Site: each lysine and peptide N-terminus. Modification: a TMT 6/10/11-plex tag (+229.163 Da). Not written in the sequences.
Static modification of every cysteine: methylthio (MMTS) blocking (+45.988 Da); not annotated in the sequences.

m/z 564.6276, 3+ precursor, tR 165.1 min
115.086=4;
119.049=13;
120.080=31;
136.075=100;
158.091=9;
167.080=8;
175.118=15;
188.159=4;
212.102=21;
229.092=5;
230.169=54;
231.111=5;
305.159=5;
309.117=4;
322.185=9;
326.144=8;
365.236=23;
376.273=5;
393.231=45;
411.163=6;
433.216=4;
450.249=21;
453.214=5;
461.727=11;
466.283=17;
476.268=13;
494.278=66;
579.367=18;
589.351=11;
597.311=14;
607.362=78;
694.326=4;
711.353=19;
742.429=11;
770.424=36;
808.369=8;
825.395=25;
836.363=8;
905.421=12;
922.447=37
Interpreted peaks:
  120.080 Imm-F
  136.075 Imm-Y
  158.091 y1-NH3
  175.118 y1
  212.102 internal-PN
  229.092 internal-NN
  230.169 tag ion
  305.159 y2-NH3
  322.185 y2
  326.144 internal-PNN
  365.236 a1
  393.231 b1
  433.216 y3-NH3
  453.214 y7-NH3++
  461.727 y7++
  466.283 a2
  476.268 b2-H2O
  494.278 b2
  579.367 a3
  589.351 b3-H2O
  597.311 y4
  607.362 b3
  694.326 y5-NH3
  711.353 y5
  742.429 a4
  770.424 b4
  808.369 y6-NH3
  825.395 y6
  905.421 y7-NH3
  922.447 y7
Match: YTLYPNNFQFR
Est. probability: 0.99
Other contenders: none in contention
Mods: only the fixed ones; Calculated mass: 1690.8670 Da; Error: -3.6 ppm; Intensity explained: 90%; Bond coverage: 9 of 10; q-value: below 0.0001; Measured neutral mass: 1690.861 Da

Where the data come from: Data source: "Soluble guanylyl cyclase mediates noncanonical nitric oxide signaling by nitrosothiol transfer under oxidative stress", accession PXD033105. The study's record names Mus musculus and Rattus norvegicus. The digestion used trypsin. Note that the instrument was Q Exactive HF.